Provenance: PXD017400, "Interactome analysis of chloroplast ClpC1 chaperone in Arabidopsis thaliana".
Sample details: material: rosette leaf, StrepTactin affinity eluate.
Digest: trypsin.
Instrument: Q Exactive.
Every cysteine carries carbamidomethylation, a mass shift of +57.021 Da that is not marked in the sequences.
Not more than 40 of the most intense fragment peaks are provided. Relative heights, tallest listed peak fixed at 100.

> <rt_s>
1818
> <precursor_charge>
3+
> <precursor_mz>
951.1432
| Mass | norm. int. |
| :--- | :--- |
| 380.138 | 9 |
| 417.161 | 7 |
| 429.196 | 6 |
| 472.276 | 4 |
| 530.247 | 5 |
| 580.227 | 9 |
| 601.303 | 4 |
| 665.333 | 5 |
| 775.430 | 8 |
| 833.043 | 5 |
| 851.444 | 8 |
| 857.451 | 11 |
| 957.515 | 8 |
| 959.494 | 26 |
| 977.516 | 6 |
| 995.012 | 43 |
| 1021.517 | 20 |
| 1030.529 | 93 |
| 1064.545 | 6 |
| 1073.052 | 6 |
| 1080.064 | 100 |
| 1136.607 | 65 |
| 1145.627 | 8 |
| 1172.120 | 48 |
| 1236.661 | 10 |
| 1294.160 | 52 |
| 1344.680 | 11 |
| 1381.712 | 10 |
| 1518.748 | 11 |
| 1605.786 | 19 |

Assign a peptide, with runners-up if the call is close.
1) YTDEALVAAAQLSHQYISDRFLPDK (99%)

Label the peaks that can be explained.
mz,ion
417.161,internal TDEA
429.196,internal DEAL
472.276,y4
580.227,b5
851.444,y14-NH3++
959.494,y16++
977.516,y8
995.012,y17++
1021.517,y18-H2O++
1030.529,y18++
1080.064,y19++
1136.607,y20++
1172.120,y21++
1236.661,y22++
1294.160,y23++
1344.680,y24++
1381.712,y11
1518.748,y12
1605.786,y13

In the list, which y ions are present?
y4, y8, y11, y12, y13, y16, y17, y18, y19, y20, y21, y22, y23 and y24.

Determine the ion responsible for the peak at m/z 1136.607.
Assignment for m/z 1136.607: y20++, i.e. the last 20 residues (LVAAAQLSHQYISDRFLPDK), charge 2+.

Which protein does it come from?
Chaperone protein ClpC2, chloroplastic (CLPC2, Q9SXJ7), residues 481 to 505 (other genes whose proteins hold it: 3).